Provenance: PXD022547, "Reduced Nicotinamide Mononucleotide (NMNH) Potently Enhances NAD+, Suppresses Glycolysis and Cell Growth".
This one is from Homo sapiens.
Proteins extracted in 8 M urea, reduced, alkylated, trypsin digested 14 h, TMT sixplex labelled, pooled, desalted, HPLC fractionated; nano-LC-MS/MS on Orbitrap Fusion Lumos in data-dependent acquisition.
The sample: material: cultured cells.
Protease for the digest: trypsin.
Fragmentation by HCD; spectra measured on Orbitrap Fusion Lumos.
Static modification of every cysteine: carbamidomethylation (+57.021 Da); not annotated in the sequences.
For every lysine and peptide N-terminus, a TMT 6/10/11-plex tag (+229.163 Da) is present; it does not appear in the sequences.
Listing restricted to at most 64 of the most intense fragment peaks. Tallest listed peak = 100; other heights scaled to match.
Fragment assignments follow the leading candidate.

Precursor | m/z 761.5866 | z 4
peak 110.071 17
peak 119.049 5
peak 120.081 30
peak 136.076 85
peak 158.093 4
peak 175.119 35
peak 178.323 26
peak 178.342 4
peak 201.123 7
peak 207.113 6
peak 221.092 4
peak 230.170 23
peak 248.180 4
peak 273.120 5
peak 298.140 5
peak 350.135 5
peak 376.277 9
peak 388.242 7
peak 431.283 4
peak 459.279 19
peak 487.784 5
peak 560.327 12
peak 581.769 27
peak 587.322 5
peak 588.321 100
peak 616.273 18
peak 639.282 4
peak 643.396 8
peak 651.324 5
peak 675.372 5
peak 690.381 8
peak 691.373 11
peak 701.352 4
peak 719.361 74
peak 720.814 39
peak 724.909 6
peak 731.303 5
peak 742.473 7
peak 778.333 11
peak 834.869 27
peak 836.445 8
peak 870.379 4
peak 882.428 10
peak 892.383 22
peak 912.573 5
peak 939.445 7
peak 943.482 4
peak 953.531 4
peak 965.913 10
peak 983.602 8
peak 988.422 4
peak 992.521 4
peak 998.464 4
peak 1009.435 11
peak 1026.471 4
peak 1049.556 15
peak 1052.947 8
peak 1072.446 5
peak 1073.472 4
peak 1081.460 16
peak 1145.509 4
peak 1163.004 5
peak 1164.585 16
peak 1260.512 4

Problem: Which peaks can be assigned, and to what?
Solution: 175.119 -> y1+ +R; 616.273 -> y4+ +YYD; 731.303 -> y5+ +D; 581.769 -> y8++ +FQR; 639.282 -> y9++ +D; 720.814 -> y10++ +Y; 778.333 -> y11++ +D; 834.869 -> y12++ +L; 892.383 -> y13++ +D; 965.913 -> y14++ +F; 1009.435 -> y15++ +S; 1052.947 -> y16++ +S; 1081.460 -> y17++ +G; 1163.004 -> y18++ +Y; 388.242 -> b2+ +SA; 459.279 -> b3+ +A; 588.321 -> b4+ +E; 719.361 -> b5+ +M; 882.428 -> b6+ +Y; 939.445 -> b7+ +G; 1026.471 -> b8+ +S; 158.093 -> y1-NH3+; 273.120 -> y2-NH3+; 870.379 -> y6-NH3+; 1145.509 -> y8-NH3+; 1072.446 -> y17-H2O++; 701.352 -> b5-H2O+; 431.283 -> a3+; 560.327 -> a4+; 221.092 -> int(YG); 350.135 -> int(SFD); 120.081 -> Imm-F; 136.076 -> Imm-Y; 230.170 -> intact tag

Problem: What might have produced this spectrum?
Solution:
1) SAAEMYGSSFDLDYDFQRDYYDR, probability 99%
Apparently also in the isolation window: ITQAVLGAHDGGVFGLCALR (3+, m/z 762.09): 643.396 -> b4+; 742.473 -> b5+; 836.445 -> y7+; 912.573 -> b7+; 1049.556 -> y10+; 1164.585 -> y11+